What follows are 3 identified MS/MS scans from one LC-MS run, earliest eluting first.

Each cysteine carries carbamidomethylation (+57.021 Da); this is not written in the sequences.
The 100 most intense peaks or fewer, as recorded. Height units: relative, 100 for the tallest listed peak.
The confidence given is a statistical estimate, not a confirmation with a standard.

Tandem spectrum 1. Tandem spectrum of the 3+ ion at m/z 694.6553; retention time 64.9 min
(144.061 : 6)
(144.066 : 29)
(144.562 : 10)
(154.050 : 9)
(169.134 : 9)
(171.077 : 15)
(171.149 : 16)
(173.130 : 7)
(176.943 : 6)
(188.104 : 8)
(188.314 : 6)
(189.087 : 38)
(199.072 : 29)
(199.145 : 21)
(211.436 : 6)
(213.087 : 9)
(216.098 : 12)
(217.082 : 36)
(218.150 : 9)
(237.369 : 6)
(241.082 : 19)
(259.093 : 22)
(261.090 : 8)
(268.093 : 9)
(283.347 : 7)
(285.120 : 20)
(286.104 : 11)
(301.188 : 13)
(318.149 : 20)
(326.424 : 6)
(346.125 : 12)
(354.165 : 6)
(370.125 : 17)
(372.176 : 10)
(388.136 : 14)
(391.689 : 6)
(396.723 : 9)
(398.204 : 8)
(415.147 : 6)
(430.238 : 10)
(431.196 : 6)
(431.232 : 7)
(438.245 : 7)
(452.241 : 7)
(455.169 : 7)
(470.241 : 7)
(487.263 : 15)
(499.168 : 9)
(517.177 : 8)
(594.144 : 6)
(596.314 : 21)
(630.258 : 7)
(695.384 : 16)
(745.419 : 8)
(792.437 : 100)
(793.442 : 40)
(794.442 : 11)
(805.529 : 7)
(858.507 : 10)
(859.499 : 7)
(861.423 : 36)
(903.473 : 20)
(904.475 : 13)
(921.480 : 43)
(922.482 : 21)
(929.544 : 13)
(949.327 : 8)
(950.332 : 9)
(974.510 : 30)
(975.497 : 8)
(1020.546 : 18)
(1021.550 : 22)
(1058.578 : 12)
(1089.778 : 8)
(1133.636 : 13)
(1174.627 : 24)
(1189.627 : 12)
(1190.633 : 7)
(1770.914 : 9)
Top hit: DTSEEEEELVEPVSAHGPK
Assignment confidence: 0.90
Close rivals: none close
Intensity explained: 49%
Bonds covered: 8 of 18
From protein: 26S proteasome non-ATPase regulatory subunit 1 (psmd1, A0A8C4GRV3)
Peak annotations: a2 (189.087); b2-18 (199.072); b2 (217.082); b3-18 (286.104); y3 (301.188); SEE internal (346.125); EEL-18 internal (354.165); EEE-18 internal (370.125); EEL internal (372.176); EEE internal (388.136); y8(2+) (396.723); b4-18 (415.147); y4 (438.245); y9-18(2+) (452.241); EEEE internal (517.177); y6 (596.314); y8 (792.437); y8+i (793.442); y8+2i (794.442); y9-18 (903.473); y9-18+i (904.475); y9 (921.480); y9+i (922.482); b8 (949.327); b8+i (950.332); y10 (1020.546); y10+i (1021.550); y11 (1133.636)
Probably mixed in: NTSIICTIGPASR [z=2] - b2 (216.098); y4 (430.238); y5 (487.263); y8 (861.423); y9 (974.510); y11 (1174.627)

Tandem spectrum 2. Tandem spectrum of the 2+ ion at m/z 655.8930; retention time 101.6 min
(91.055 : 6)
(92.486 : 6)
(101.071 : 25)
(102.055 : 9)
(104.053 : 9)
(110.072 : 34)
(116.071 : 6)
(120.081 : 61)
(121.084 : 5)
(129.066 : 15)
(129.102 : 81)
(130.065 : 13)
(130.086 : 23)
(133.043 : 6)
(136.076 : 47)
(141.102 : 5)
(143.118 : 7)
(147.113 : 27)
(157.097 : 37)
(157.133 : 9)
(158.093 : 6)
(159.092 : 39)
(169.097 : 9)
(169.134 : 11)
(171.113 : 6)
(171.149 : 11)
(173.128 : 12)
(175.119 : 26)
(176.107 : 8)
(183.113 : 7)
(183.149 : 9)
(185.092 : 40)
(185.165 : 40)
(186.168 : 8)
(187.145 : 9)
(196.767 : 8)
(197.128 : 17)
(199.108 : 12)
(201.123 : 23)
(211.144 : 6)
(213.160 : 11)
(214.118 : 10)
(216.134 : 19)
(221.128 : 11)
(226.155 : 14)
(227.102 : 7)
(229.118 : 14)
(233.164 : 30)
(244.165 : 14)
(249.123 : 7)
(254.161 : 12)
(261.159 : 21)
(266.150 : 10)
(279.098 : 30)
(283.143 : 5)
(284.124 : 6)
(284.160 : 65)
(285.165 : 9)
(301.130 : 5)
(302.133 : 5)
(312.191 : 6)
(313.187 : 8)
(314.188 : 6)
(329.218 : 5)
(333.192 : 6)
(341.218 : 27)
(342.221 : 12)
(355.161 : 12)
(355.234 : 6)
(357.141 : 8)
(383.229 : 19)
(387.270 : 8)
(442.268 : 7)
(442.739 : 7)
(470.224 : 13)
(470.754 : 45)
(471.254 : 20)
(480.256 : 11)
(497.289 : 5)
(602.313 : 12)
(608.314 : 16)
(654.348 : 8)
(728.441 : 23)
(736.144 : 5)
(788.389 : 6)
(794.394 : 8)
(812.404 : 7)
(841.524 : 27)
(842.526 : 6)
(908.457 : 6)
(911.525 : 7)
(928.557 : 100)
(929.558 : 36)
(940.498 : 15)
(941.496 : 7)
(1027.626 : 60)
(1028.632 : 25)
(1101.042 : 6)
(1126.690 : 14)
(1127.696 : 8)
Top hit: SPVVSLNNLIVR
Assignment confidence: 0.99
Close rivals: none close
Intensity explained: 34%
Bonds covered: 7 of 11
From protein: Rho guanine nucleotide exchange factor 2 (arhgef2b, A0A8P4GDX9)
Peak annotations: a2 (157.097); y1-17 (158.093); y1 (175.119); b2 (185.092); b3-18 (266.150); b3 (284.160); b3+i (285.165); NLI internal (341.218); NLI internal+i (342.221); a4 (355.234); b4 (383.229); y3 (387.270); y6 (728.441); y7 (841.524); y7+i (842.526); y8-17 (911.525); y8 (928.557); y8+i (929.558); y9 (1027.626); y9+i (1028.632); y10 (1126.690); y10+i (1127.696)

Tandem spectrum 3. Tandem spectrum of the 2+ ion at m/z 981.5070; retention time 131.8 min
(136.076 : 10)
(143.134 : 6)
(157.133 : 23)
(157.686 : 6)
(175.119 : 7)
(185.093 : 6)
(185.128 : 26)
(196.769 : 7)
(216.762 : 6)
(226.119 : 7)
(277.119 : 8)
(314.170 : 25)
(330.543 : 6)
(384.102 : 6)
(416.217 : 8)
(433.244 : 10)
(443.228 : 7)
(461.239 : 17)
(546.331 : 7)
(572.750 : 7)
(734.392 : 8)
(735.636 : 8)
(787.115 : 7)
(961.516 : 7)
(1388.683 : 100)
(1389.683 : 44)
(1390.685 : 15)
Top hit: ALEFIPSDQQVISEMVR
Assignment confidence: 0.90
Close rivals: none close
Intensity explained: 77%
Bonds covered: 7 of 16
From protein: Pumilio homolog 1 (pum1, A0A8C4IGA8)
Peak annotations: a2 (157.133); y1 (175.119); PS internal (185.093); b2 (185.128); EF internal (277.119); b3 (314.170); a4 (433.244); b4-18 (443.228); b4 (461.239); y6 (734.392); y8 (961.516); y12 (1388.683); y12+i (1389.683); y12+2i (1390.685)

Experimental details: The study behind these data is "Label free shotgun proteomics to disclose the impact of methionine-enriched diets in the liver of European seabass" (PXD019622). The sample comes from Dicentrarchus labrax. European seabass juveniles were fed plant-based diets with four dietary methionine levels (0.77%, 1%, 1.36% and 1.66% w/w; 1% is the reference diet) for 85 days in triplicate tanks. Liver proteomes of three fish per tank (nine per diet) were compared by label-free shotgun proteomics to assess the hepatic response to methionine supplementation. Recorded for this sample: material: liver; time: 85 days of feeding. Proteolysis was carried out with trypsin. Acquired on Q Exactive.